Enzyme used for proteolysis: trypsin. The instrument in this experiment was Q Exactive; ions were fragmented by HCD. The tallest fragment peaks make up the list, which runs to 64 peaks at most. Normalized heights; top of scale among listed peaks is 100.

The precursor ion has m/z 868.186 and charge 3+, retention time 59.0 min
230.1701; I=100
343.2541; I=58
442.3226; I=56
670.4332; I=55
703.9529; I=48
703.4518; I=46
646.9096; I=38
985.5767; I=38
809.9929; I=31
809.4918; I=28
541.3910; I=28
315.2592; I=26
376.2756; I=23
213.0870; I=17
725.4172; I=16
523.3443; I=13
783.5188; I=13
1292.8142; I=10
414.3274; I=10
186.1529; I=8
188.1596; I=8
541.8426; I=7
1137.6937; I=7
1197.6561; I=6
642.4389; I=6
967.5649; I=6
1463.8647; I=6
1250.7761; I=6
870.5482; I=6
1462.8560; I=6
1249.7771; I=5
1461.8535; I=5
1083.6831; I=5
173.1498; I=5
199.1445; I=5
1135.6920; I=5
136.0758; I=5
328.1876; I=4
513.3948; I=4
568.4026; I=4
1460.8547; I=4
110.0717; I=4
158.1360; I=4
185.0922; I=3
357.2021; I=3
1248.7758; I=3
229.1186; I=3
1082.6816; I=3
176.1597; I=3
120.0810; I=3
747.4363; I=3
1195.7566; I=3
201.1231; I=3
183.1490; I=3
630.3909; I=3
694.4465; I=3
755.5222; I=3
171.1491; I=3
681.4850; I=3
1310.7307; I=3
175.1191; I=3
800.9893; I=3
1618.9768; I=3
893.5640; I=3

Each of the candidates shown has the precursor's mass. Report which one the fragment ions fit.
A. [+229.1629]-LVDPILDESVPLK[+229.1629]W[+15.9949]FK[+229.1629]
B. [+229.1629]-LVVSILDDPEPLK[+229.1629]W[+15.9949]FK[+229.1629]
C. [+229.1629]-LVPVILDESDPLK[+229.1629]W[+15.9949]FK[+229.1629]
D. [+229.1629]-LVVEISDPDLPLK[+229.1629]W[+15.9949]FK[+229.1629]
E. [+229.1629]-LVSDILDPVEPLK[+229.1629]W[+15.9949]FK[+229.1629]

D = [+229.1629]-LVVEISDPDLPLK[+229.1629]W[+15.9949]FK[+229.1629]. b and y ion matches: 11 for A, 12 for B, 11 for C, 19 for D and 14 for E.

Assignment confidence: fairly confident, 90%
Ions assigned: 376.2756 y1 +K[+229.1629], 523.3443 y2 +F, 725.4172 y3 +W[+15.9949], 1082.6816 y4 +K[+229.1629], 541.8426 y4(2+), 1195.7566 y5 +L, 1292.8142 y6 +P, 646.9096 y6(2+), 703.4518 y7(2+) +L, 809.4918 y9(2+) +PD, 343.2541 b1 +[+229.1629]-L, 442.3226 b2 +V, 541.3910 b3 +V, 670.4332 b4 +E, 783.5188 b5 +I, 870.5482 b6 +S, 985.5767 b7 +D, 1197.6561 b9 +PD, 1310.7307 b10 +L, 967.5649 b7-H2O, 315.2592 a1, 414.3274 a2, 513.3948 a3, 642.4389 a4, 755.5222 a5, 171.1491 internal-VV-CO, 185.0922 internal-DP-CO, 199.1445 internal-VV, 201.1231 internal-IS, 213.0870 internal-DP, 229.1186 internal-VE, 328.1876 internal-VVE, 568.4026 internal-PLK[+229.1629], 681.4850 internal-LPLK[+229.1629], 893.5640 internal-PDLPLK[+229.1629], 120.0810 imm F, 230.1701 intact tag, 703.9529 y7(2+) iso1, 809.9929 y9(2+) iso1